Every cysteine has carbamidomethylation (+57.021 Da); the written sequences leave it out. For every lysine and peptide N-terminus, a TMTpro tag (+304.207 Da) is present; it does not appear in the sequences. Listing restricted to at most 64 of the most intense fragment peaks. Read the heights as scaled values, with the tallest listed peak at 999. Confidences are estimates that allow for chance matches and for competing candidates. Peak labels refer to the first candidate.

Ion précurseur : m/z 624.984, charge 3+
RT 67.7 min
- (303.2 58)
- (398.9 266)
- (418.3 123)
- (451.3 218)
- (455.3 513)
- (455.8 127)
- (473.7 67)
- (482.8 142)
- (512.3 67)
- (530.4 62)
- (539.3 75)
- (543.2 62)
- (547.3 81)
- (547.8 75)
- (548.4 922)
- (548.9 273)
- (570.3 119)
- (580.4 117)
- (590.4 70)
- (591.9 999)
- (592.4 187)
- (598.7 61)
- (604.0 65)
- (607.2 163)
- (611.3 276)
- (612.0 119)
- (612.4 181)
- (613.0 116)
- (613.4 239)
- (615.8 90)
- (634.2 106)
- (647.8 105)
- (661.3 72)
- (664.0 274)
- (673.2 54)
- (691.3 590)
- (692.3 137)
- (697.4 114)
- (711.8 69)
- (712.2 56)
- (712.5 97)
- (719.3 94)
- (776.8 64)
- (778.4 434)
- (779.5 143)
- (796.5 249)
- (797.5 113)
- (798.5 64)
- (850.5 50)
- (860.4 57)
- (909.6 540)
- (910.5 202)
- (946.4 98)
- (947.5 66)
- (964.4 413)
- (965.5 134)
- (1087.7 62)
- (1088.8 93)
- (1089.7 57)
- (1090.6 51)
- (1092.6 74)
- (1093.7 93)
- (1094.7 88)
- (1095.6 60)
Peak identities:
591.9: b7^2
548.4: b6^2
691.3: y6
909.6: b5
455.3: b5^2
778.4: y7
964.4: y8
664.0: b9^2
796.5: b4
910.5: b5+i
482.8: y8^2
692.3: y6+i
965.5: y8+i
418.3: y3
697.4: b3
797.5: b4+i
634.2: y5
946.4: y8-H2O
547.3: y4
947.5: y8-H2O+i
303.2: y2
Candidate: YTQVLWSGSEDQR
Conf.: 99%
Modifications: only the fixed ones
Formula: C76[13C]7H126N20[15N]2O27
Calculated monoisotopic mass: 1871.9338 Da
Share of listed intensity explained: 58%
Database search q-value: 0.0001
From protein: Integrin alpha-3 (ITGA3, P26006)
Residues: 144-156
Protein's organism: Homo sapiens
Neutral mass: 1871.930 Da
Residues the ladder does not order: Y1-Q3, Q12-R13

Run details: The sample was taken from Homo sapiens. Proteolytic enzyme: trypsin. Setup: Orbitrap Fusion Lumos, CID. Fragments were measured at unit resolution, so match them within 0.5 m/z.